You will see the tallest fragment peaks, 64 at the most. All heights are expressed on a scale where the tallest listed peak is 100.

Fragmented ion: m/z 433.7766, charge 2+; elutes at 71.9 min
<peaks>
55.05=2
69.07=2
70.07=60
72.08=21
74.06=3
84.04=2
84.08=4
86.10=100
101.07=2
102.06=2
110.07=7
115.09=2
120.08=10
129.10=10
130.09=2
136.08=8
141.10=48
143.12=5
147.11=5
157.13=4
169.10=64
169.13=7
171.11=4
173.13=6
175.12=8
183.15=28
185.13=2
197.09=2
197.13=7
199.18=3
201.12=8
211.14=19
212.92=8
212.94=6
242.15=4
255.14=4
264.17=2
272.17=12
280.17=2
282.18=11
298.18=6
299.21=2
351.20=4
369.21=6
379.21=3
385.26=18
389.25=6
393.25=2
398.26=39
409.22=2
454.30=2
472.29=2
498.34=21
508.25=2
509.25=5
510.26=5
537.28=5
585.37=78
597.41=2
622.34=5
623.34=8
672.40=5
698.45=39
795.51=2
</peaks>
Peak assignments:
175.12,y1
272.17,y2
385.26,y3
498.34,y4
585.37,y5
698.45,y6
795.51,y7
398.26,y7^2
169.10,b2
282.18,b3
369.21,b4
255.14,y2-NH3
389.25,y7-H2O^2
264.17,b3-H2O
351.20,b4-H2O
141.10,a2
173.13,LS-CO internal
183.15,PL-CO internal
201.12,LS internal
211.14,PL internal
280.17,PLS-H2O internal
298.18,PLS internal
70.07,imm P
86.10,imm L/I
Interpretation: APLSLLPR (confident)
Formula: C40H71N11O10 | Monoisotopic mass: 865.5385 Da | Precursor error: +0.1 ppm | Bonds covered: 7 of 7 | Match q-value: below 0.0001 | Species: Cryptococcus neoformans | Order not shown by the fragments: none

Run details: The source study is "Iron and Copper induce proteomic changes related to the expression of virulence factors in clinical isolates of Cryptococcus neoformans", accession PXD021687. The sample is from Cryptococcus neoformans VNI. The study asks how combined iron and copper exposure changes the cytoplasmic proteome of two clinical isolates of Cryptococcus neoformans var. grubii VNI with high and low pathogenicity. Each isolate was grown in minimal medium with or without 50 µM iron plus 500 µM copper, in four biological replicates, and the conditions were compared by label-free quantitative proteomics. Experimental condition: strain: clinical isolate 2807 (VNI); material: cytoplasmic protein extract of yeast cells; medium: minimal medium. Cleaved with trypsin. The mass spectrometer used for acquisition was Q Exactive HF.